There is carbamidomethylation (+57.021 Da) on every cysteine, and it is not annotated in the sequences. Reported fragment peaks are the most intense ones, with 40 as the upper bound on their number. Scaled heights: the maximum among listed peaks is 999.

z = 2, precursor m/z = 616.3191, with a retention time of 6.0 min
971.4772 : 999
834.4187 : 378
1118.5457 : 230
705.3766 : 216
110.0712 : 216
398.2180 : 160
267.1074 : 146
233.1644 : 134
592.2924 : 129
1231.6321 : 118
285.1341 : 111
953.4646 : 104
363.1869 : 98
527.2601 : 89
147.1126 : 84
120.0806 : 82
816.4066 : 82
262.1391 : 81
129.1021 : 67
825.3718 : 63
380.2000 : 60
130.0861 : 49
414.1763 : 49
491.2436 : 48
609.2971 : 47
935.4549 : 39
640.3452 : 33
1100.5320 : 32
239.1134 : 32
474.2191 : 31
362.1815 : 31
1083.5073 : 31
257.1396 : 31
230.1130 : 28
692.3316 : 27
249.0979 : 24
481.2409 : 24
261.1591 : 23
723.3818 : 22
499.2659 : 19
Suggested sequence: IFHELTQTDK, confident
Chemical formula: C55H86N14O18
Monoisotopic mass: 1230.6245 Da
Bond coverage: 9 of 9
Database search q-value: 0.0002
Neutral mass: 1230.624 Da
Fragment assignments: 110.0712 (H immonium), 120.0806 (F immonium), 129.1021 (y1-18), 130.0861 (y1-17), 147.1126 (y1), 230.1130 (TQ internal), 233.1644 (a2), 239.1134 (HE-28 internal), 249.0979 (HE-18 internal), 257.1396 (FH-28 internal), 261.1591 (b2), 262.1391 (y2), 267.1074 (HE internal), 285.1341 (FH internal), 363.1869 (y3), 398.2180 (b3), 414.1763 (FHE internal), 474.2191 (y4-17), 481.2409 (HELT internal), 491.2436 (y4), 499.2659 (a4), 527.2601 (b4), 592.2924 (y5), 640.3452 (b5), 705.3766 (y6), 723.3818 (b6-18), 816.4066 (y7-18), 834.4187 (y7), 953.4646 (b8-17), 971.4772 (y8), 1100.5320 (y9-18), 1118.5457 (y9), 1231.6321 (precursor)

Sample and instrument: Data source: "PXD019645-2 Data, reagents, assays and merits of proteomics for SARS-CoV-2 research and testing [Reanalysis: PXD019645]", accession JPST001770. The protease here was trypsin. Mass spectrometer: Orbitrap Fusion Lumos.